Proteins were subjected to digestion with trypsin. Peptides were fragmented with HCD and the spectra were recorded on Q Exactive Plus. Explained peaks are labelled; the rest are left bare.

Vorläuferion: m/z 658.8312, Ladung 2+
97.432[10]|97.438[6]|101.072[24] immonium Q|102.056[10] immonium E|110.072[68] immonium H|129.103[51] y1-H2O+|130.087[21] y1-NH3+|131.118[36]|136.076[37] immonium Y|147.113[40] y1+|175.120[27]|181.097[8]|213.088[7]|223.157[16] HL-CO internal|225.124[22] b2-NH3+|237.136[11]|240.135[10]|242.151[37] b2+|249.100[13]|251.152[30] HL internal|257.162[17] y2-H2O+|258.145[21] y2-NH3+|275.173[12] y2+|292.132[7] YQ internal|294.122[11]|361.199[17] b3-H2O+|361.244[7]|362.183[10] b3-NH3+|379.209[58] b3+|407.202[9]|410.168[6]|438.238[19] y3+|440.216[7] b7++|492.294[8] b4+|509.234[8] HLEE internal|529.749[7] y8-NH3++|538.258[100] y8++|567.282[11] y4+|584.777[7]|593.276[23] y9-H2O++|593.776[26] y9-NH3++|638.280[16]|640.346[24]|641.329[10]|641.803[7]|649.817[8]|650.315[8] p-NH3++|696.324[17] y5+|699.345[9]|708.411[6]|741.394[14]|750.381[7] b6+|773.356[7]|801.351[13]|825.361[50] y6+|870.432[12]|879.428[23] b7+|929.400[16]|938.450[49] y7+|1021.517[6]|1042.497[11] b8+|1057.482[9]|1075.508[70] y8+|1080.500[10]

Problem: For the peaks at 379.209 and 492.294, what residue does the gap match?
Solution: Observed difference: 113.085. Matching residue: leucine or isoleucine (L/I). Residue mass: 113.084.

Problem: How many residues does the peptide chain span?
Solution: A total of 10 residues.

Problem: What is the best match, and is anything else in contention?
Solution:
#1 IQHLEEEYQK [0.99]

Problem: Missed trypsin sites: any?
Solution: None present.